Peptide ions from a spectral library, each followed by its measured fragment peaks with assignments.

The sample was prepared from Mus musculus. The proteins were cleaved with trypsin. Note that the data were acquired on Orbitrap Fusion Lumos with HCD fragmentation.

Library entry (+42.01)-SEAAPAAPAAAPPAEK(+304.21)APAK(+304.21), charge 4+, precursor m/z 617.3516
{102.055, 0.10} a1
{141.102, 0.16} internal-AP-CO
{169.097, 0.42} internal-AP
{230.170, 0.12}
{240.135, 0.65} internal-AAP
{241.082, 0.75} b2-H2O
{259.093, 0.38} b2
{266.150, 0.07} internal-APP
{283.177, 0.13}
{305.215, 0.11} intact tag
{311.172, 0.38} internal-AAPA
{330.130, 1.00} b3
{337.187, 0.12} internal-PAAP
{382.209, 0.13}
{388.288, 0.12}
{401.167, 0.25} b4
{408.225, 0.14} internal-PAAPA
{414.252, 0.11}
{435.772, 0.07}
{449.770, 0.14}
{451.320, 0.20} y1
{479.262, 0.18} internal-PAAPAA
{506.317, 0.51} y9+++
{522.357, 0.09} y2
{550.299, 0.19}
{561.879, 0.08} y5++
{619.411, 0.55} y3
{626.400, 0.08} y6++
{661.919, 0.08} y7++
{662.369, 0.10}
{680.911, 0.10}
{690.448, 0.14} y4
{710.446, 0.40} y8++
{758.972, 0.99} y9++
{794.490, 0.12} y10++
{801.482, 0.07} internal-PAEK(+304.21)A
{827.495, 0.08} internal-PPAEK(+304.21)
{898.533, 0.16} internal-PPAEK(+304.21)A
{1359.810, 0.07}
{1360.812, 0.11}
Chance of being right: 99%

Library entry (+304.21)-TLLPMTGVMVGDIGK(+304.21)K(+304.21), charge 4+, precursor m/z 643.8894
{104.053, 0.09} immonium M
{120.081, 0.09}
{203.121, 0.08}
{230.171, 0.11}
{276.167, 0.19}
{302.117, 0.10}
{305.215, 0.07} intact tag
{312.138, 0.13} internal-PMT-H2O
{323.225, 0.12}
{330.149, 0.07} internal-PMT
{365.246, 0.18}
{369.159, 0.07}
{406.263, 0.07} b1
{440.284, 0.12}
{451.321, 0.19} y1
{470.826, 0.31} y3++
{472.285, 0.08}
{500.795, 0.51}
{519.347, 0.20} b2
{527.368, 0.19} y4++
{582.322, 0.07}
{584.882, 0.15} y5++
{612.891, 0.07}
{613.392, 0.71} y6++
{631.429, 0.07}
{632.431, 1.00} b3
{662.927, 0.36} y7++
{690.343, 0.27}
{692.397, 0.07}
{695.406, 0.07}
{728.447, 0.24} y8++
{749.416, 0.17}
{803.427, 0.21}
{805.956, 0.07}
{860.525, 0.13} b5
{916.512, 0.11}
{1018.595, 0.23} b7
{1068.655, 0.10}
{1069.656, 0.10}
{1117.663, 0.08} b8
Chance of being right: 99%

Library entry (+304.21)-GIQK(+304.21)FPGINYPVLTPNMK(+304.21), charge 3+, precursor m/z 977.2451
{110.071, 0.09}
{120.081, 0.10} immonium F
{136.076, 0.08} immonium Y
{158.964, 0.11}
{169.134, 0.10} internal-PV-CO
{178.255, 0.08}
{178.264, 0.27}
{197.128, 0.12} internal-PV
{230.170, 0.44}
{232.177, 0.09}
{305.215, 0.32} intact tag
{310.213, 0.10} internal-PVL
{323.225, 0.28}
{362.237, 0.09} b1
{388.288, 0.14}
{418.298, 0.11}
{451.320, 0.44} y1
{518.344, 0.15} b4++
{577.883, 0.10}
{582.361, 0.27} y2
{591.879, 0.23} b5++
{592.382, 0.25} b5++ 13C
{603.379, 0.09} b3
{668.915, 0.11} b7++
{669.419, 0.13} b7++ 13C
{696.406, 0.12} y3
{711.465, 0.09}
{725.458, 0.09} b8++
{782.479, 0.41} b9++
{793.457, 1.00} y4
{849.427, 0.14}
{850.014, 0.09}
{864.009, 0.14} b10++
{864.514, 0.23} b10++ 13C
{894.507, 0.22} y5
{1007.578, 0.10}
{1027.633, 0.11}
{1035.678, 0.20} b4
{1182.746, 0.17} b5
{1203.707, 0.17} y8
Chance of being right: 99%